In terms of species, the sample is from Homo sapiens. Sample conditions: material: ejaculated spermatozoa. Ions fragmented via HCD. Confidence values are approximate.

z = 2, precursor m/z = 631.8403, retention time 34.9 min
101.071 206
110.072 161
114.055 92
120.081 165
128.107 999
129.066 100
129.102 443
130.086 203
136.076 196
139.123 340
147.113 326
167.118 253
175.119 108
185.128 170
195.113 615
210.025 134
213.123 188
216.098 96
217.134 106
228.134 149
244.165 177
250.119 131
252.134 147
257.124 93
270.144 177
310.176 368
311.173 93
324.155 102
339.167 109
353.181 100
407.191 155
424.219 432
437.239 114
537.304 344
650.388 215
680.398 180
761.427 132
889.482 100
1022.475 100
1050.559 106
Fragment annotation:
| m/z | ion |
|---|---|
| 147.113 | y1 |
| 310.176 | y2 |
| 424.219 | y3 |
| 537.304 | y4 |
| 650.388 | y5 |
| 1050.559 | y9 |
| 213.123 | b2 |
| 270.144 | b3 |
| 129.102 | y1-H2O |
| 130.086 | y1-NH3 |
| 407.191 | y3-NH3 |
| 761.427 | y6-NH3 |
| 889.482 | y7-NH3 |
| 195.113 | b2-H2O |
| 252.134 | b3-H2O |
| 339.167 | b4-H2O |
| 128.107 | a1 |
| 185.128 | a2 |
| 216.098 | int. SQ |
| 228.134 | int. LN |
| 257.124 | int. QQ |
| 101.071 | Imm-Q |
| 136.076 | Imm-Y |
Putative peptide: [Acetyl]-LGGSQQLLNYK - 0.99
Modifications: acetylation on the N-terminus; Chemical formula: C56H91N15O18; Mass error: -0.5 ppm; From protein: Semenogelin-2 (SEMG2, Q02383); Taxon: Homo sapiens